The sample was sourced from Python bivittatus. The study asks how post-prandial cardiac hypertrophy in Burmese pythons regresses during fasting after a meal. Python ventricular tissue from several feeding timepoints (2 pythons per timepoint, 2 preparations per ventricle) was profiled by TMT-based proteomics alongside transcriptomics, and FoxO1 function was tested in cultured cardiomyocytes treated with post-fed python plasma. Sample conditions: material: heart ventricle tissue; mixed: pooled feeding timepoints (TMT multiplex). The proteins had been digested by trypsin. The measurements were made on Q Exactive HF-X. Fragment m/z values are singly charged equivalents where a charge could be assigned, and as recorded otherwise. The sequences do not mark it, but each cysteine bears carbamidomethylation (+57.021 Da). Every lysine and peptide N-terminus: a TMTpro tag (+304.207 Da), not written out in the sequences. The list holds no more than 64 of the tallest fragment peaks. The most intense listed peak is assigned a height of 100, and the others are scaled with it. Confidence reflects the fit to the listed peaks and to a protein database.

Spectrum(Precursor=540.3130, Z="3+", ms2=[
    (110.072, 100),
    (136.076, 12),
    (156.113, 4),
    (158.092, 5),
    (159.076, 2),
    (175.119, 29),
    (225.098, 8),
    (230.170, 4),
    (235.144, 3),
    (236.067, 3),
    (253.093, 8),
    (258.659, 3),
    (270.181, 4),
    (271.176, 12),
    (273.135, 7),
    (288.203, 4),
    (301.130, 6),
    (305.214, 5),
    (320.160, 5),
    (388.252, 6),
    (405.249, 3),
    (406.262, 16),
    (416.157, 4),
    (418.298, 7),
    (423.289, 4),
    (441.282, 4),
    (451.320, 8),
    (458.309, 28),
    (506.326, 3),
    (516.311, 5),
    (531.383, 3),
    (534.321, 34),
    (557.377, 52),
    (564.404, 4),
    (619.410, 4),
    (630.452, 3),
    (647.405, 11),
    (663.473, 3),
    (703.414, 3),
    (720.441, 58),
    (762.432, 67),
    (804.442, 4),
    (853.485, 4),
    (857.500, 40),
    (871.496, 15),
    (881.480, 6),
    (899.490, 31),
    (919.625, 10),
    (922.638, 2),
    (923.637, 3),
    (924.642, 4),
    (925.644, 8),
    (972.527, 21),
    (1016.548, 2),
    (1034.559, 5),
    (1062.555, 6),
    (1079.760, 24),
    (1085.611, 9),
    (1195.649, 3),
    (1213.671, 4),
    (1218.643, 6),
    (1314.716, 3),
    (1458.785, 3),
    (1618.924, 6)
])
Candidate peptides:
- TQIDHYVGIIR - 0.99
Modified residues: only the fixed ones
Theoretical neutral mass: 1617.9163 Da
Precursor mass error: +0.5 ppm
Backbone bonds with an ion: 10 of 10
From protein: Reticulon (RTN3, A0A9F5J055)
Position in protein: 870-880
Neutral mass: 1617.917 Da
Assigned peaks: 110.072: imm(H) | 136.076: imm(Y) | 158.092: y_1-NH3 | 175.119: y_1 | 225.098: int DH-CO | 253.093: int DH | 270.181: int VGI | 271.176: y_2-NH3 | 273.135: int HY-CO | 288.203: y_2 | 301.130: int HY | 305.214: cleaved tag | 320.160: int YVG | 406.262: b_1 | 416.157: int DHY | 441.282: y_4-NH3 | 458.309: y_4 | 506.326: a_2 | 516.311: b_2-H2O | 534.321: b_2 | 557.377: y_5 | 619.410: a_3 | 647.405: b_3 | 703.414: y_6-NH3 | 720.441: y_6 | 762.432: b_4 | 857.500: y_7 | 871.496: a_5 | 881.480: b_5-H2O | 899.490: b_5 | 972.527: y_8 | 1034.559: a_6 | 1062.555: b_6 | 1085.611: y_9 | 1195.649: y_10-H2O | 1213.671: y_10 | 1218.643: b_8 | 1618.924: precursor